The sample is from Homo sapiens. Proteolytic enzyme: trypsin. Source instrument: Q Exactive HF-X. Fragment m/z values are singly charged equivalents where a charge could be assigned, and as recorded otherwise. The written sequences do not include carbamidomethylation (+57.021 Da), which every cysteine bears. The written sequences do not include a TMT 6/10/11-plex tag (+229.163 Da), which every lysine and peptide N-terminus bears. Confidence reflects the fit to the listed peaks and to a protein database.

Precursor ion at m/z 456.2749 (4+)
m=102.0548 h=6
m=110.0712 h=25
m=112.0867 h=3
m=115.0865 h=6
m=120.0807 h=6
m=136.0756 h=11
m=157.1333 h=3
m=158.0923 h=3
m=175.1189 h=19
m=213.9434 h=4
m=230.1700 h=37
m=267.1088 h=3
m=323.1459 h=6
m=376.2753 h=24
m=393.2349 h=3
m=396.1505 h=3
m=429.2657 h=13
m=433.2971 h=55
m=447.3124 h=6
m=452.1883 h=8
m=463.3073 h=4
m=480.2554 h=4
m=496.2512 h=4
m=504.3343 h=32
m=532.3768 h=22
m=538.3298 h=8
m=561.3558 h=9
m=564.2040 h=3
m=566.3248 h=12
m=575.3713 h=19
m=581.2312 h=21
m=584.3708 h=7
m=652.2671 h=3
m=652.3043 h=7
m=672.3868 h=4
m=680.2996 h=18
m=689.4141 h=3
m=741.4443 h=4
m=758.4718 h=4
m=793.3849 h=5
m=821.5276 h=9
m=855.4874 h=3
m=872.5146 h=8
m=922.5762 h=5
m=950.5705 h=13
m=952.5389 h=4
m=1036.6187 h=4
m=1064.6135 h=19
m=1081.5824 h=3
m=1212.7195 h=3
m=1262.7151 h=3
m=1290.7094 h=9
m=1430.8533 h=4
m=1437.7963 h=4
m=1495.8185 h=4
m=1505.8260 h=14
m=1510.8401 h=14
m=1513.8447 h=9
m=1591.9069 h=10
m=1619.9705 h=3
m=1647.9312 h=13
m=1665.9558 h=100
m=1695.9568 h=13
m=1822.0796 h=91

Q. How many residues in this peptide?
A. Peptide length = 9 residues.

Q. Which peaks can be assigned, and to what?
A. {"y1 +R": 175.1189, "y2 +K": 532.3768, "y4 +PE": 758.4718, "y5 +N": 872.5146, "b1 +Y": 393.2349, "b3 +AK": 821.5276, "b4 +E": 950.5705, "b5 +N": 1064.6135, "b7 +PE": 1290.7094, "y1-NH3": 158.0923, "y4-NH3": 741.4443, "y5-NH3": 855.4874, "a4": 922.5762, "a5": 1036.6187, "a7": 1262.7151, "precursor": 1822.0796, "imm(E)": 102.0548, "imm(R-NH3)": 112.0867, "imm(Y)": 136.0756, "intact tag": 230.1700}

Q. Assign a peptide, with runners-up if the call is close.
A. YAKENPEKR [0.99]

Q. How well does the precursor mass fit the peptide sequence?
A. The calculated m/z equals 456.2752; accordingly, the error equals -0.7 ppm.

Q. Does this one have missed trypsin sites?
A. The count is 2, after K3 and K8.

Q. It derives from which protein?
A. Heterogeneous nuclear ribonucleoprotein U-like protein 2 (HNRNPUL2, Q1KMD3), residues 472 to 480.

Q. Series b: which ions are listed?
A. b1, b3, b4, b5 and b7.